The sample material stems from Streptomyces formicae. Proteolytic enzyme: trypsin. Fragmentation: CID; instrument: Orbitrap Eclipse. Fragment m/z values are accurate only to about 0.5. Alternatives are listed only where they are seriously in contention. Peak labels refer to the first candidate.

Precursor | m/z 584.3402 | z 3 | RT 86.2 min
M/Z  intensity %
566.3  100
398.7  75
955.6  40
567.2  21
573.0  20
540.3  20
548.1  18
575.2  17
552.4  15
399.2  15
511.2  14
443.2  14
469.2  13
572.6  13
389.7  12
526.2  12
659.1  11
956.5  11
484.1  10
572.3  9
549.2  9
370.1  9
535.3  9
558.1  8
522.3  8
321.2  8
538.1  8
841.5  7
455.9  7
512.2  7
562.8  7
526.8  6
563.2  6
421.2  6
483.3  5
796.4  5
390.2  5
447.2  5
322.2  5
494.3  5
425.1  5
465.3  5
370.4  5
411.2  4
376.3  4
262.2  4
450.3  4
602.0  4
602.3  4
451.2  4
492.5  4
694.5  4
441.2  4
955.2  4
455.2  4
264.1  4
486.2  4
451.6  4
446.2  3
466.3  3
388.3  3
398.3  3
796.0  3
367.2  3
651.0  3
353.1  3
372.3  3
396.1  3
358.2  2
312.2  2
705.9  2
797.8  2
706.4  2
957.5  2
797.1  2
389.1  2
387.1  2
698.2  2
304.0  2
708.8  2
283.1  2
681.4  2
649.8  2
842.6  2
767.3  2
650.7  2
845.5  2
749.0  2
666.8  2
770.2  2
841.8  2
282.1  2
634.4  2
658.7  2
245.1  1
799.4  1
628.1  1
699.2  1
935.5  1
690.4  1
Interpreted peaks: 552.4: y2 | 796.4: y4 | 398.7: y4²⁺ | 455.9: y5²⁺ | 694.5: b3 | 841.5: b4 | 955.6: b5 | 535.3: y2-NH3 | 389.7: y4-H2O²⁺ | 469.2: b5-H2O²⁺ | 956.5: b5 13C
Interpretation: (tmtpro)-YLLFNPM(ox)TK(tmtpro) (confident)
PTMs: a TMTpro tag on the N-terminus, oxidation on M7 and a TMTpro tag on K9
Theoretical neutral mass: 1749.9985 Da
Error: +0.2 ppm
Share of listed intensity explained: 26%
Bonds covered: 4 of 8
Organism: Streptomyces formicae
Order not shown by the fragments: Y1-L3, P6-M7, T8-K9